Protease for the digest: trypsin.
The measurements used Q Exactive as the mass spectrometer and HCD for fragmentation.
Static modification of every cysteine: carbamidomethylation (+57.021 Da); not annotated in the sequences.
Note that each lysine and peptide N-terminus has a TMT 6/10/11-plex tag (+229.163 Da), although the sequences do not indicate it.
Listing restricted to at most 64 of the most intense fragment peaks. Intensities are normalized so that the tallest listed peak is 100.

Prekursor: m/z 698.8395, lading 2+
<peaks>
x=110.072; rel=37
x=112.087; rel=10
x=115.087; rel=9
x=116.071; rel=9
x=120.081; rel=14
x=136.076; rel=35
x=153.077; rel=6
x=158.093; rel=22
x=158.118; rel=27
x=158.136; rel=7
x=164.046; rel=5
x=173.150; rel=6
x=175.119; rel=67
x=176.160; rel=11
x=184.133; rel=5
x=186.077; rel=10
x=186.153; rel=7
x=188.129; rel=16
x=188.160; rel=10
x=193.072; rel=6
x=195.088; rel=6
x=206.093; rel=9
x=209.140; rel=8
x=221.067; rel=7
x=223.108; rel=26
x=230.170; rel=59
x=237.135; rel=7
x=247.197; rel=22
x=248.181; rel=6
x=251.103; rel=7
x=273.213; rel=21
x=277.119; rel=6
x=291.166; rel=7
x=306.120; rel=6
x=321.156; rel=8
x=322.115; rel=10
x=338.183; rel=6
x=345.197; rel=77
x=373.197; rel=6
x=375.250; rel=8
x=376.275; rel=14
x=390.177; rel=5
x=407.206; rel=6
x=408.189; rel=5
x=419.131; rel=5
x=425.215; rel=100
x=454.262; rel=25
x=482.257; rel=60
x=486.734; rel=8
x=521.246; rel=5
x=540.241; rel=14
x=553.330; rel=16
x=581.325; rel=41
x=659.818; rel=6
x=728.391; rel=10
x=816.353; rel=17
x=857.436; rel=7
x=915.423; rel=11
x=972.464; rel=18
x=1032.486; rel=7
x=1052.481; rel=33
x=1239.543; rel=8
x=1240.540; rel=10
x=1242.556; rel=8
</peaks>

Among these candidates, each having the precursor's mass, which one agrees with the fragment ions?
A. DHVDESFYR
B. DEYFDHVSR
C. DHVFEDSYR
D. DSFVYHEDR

C

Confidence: 0.99
Ion assignments: immonium H at 110.072, immonium R-NH3 at 112.087, immonium F at 120.081, immonium Y at 136.076, y1-NH3 at 158.093, y1 at 175.119, internal HV-CO at 209.140, internal SY-CO at 223.108, whole tag at 230.170, internal HV at 237.135, internal SY at 251.103, internal FE at 277.119, y2-NH3 at 321.156, y2 at 338.183, b1 at 345.197, y3-H2O at 407.206, y3-NH3 at 408.189, y3 at 425.215, a2 at 454.262, b2 at 482.257, b6++ at 486.734, b7-H2O++ at 521.246, y4 at 540.241, a3 at 553.330, b3 at 581.325, b4 at 728.391, y6 at 816.353, b5 at 857.436, y7 at 915.423, b6 at 972.464, y8 at 1052.481